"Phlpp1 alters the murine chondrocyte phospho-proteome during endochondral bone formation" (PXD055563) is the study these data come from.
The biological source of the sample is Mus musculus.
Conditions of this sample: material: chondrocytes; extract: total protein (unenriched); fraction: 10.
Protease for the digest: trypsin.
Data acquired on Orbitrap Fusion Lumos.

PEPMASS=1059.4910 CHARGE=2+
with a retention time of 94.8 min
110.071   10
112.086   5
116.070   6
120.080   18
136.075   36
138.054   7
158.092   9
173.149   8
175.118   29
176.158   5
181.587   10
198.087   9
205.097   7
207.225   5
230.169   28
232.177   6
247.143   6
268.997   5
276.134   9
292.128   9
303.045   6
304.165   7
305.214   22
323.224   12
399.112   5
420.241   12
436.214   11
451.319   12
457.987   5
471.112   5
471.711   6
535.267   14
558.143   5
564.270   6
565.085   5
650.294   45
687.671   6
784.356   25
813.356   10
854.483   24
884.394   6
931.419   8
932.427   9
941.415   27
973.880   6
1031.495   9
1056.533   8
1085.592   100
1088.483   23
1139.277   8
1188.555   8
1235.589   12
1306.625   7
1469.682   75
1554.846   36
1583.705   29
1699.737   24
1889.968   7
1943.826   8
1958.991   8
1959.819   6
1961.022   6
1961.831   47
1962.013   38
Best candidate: (+304.21)-DDDYAGFVFGYQSSSR
Probability correct: 99%
Molecular formula: C88[13C]7H133N21[15N]2O32; Calculated monoisotopic mass: 2116.9663 Da; Precursor mass error: +0.6 ppm; Matched intensity: 37%
Labelled peaks:
112.086: R-17 immonium
120.080: F immonium
136.075: Y immonium
158.092: y1-17
175.118: y1
276.134: int(AGF)
292.128: int(YAG)
304.165: int(GFV)
305.214: intact tag
420.241: b1
436.214: y4
535.267: b2
564.270: y5
650.294: b3
784.356: y7
813.356: b4
884.394: b5
931.419: y8
932.427: y8 13C
941.415: b6
1088.483: b7
1583.705: y14